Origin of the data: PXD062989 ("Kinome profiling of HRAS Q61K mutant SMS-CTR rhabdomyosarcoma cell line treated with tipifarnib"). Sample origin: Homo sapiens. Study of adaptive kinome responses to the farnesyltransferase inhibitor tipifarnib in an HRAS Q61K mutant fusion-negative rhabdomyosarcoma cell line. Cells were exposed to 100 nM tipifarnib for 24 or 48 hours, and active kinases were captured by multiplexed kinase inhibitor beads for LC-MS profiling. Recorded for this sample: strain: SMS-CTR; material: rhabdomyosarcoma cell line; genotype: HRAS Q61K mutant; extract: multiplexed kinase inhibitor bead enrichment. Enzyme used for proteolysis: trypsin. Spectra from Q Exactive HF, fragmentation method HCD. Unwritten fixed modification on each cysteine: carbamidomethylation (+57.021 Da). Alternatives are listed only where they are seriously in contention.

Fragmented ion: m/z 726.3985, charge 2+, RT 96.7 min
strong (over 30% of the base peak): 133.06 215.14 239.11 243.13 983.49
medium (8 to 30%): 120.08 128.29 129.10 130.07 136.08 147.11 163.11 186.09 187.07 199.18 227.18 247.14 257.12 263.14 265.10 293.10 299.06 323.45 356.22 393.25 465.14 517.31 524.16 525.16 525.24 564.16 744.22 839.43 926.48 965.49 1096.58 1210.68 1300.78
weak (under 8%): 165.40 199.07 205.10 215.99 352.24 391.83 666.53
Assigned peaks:
* 120.08 = imm F
* 129.10 = y1-H2O
* 147.11 = y1
* 186.09 = internal GQ
* 199.18 = internal LI-CO
* 205.10 = internal GF
* 215.14 = a2
* 227.18 = internal LI
* 243.13 = b2
* 247.14 = internal VF
* 356.22 = b3
* 393.25 = y3
* 839.43 = y8
* 965.49 = y10-H2O
* 983.49 = y10
* 1096.58 = y11
First choice: IELIGSGGFGQVFK
Posterior probability: 99%
Formula: C68H106N16O19
Theoretical neutral mass: 1450.7820 Da
Error: +0.3 ppm
Bond coverage: 6 of 13
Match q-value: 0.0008
Species: Homo sapiens
Measured neutral mass: 1450.782 Da
Cleavage: one end was not made by the enzyme
Residues whose order the peaks leave open: I1-E2, G5-S6, G7-Q11, V12-F13